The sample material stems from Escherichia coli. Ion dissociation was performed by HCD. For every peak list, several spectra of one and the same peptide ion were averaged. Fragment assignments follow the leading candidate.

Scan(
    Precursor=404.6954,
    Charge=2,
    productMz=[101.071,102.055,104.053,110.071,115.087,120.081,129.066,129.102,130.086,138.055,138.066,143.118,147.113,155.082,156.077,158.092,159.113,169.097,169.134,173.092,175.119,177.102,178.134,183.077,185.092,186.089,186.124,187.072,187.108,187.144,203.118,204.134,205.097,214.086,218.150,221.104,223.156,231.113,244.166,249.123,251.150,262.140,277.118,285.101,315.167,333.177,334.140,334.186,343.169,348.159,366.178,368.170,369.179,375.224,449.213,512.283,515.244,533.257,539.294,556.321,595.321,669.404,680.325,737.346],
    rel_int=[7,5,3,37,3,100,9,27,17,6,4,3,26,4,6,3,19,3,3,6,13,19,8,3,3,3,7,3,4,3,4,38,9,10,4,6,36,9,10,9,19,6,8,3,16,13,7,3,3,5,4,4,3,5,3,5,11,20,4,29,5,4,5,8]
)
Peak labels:
mz,ion
147.113,y(1)
204.134,y(2)
333.177,y(3)
533.257,y(5)
680.325,y(6)
737.346,y(7)
369.179,y(7)++
129.066,b(2)
129.102,y(1)-H2O
130.086,y(1)-NH3
186.124,y(2)-H2O
187.108,y(2)-NH3
315.167,y(3)-H2O
515.244,y(5)-H2O
101.071,a(2)
177.102,internal GF-CO
187.072,internal EG
205.097,internal GF
249.123,internal FE-CO
277.118,internal FE
334.140,internal GFE
348.159,internal FEA
102.055,Imm-E
120.081,Imm-F
334.186,y(3) isotope
Proposed sequence: AGFEAEGK
Estimated probability: 99%
Molecular formula: C35H53N9O13 | Theoretical neutral mass: 807.3763 Da | Backbone bonds with an ion: 6 of 7 | Protein's organism: Escherichia coli